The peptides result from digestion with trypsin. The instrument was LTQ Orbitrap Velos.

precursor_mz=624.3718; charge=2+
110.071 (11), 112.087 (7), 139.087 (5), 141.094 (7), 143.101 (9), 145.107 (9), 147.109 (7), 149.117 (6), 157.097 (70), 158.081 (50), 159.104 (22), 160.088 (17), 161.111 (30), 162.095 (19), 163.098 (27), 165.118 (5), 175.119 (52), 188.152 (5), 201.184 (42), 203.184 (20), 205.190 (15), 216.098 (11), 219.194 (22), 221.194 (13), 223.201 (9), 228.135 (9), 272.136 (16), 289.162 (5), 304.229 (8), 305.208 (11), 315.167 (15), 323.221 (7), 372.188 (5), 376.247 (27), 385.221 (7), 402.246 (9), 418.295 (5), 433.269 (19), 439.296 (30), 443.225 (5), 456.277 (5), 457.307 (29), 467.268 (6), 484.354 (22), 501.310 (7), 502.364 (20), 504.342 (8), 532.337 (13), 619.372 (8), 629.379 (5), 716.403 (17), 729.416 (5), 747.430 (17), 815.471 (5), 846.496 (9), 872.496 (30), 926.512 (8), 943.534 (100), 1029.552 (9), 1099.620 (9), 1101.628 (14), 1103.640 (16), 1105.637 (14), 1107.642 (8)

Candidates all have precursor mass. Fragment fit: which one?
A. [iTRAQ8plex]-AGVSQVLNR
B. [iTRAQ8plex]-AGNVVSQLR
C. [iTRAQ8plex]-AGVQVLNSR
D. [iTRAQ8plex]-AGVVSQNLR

Answer: A
Totals of matched b and y ions: 14 for A, 5 for B, 7 for C and 9 for D.

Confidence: 0.99
Explained peaks:
* 112.087 = imm. R-17
* 175.119 = y1
* 272.136 = y2-17
* 289.162 = y2
* 315.167 = internal VSQ
* 372.188 = internal GVSQ
* 376.247 = b1
* 385.221 = y3-17
* 402.246 = y3
* 433.269 = b2
* 501.310 = y4
* 504.342 = a3
* 532.337 = b3
* 619.372 = b4
* 629.379 = y5
* 716.403 = y6
* 729.416 = b5-18
* 747.430 = b5
* 815.471 = y7
* 846.496 = b6
* 872.496 = y8